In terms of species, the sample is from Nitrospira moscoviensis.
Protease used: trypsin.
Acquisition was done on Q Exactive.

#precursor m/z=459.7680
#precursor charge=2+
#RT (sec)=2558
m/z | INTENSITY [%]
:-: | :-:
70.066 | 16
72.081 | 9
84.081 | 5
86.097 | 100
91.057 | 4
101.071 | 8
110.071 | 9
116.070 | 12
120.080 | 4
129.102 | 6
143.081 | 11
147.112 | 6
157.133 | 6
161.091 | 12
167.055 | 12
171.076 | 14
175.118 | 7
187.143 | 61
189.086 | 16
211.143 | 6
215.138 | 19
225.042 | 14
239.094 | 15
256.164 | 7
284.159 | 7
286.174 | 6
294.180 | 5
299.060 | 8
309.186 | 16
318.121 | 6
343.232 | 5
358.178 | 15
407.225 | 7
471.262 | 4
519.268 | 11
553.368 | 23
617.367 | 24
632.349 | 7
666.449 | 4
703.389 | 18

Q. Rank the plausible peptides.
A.
1. STLPLM[+15.9949]LK 99%

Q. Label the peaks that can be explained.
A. L/I immonium = 86.097, y5 = 617.367, y5-CH4SO = 553.368, P immonium = 70.066, y5++ = 309.186, b2 = 189.086, PLM[+15.9949] internal = 358.178, b2-H2O = 171.076, a2 = 161.091, b3-H2O = 284.159, y1 = 147.112, y1-H2O = 129.102, K-NH3 immonium = 84.081, y3-CH4SO = 343.232, y6-CH4SO = 666.449, LPLM[+15.9949] internal = 471.262

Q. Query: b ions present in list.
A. b2.

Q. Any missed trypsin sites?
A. None were missed.

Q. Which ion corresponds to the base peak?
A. The identity of the m/z 86.097 peak is L/I immonium: the immonium ion of leucine or isoleucine.

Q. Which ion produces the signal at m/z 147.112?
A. At m/z 147.112: y1, corresponding to the last residue (K), charge 1+.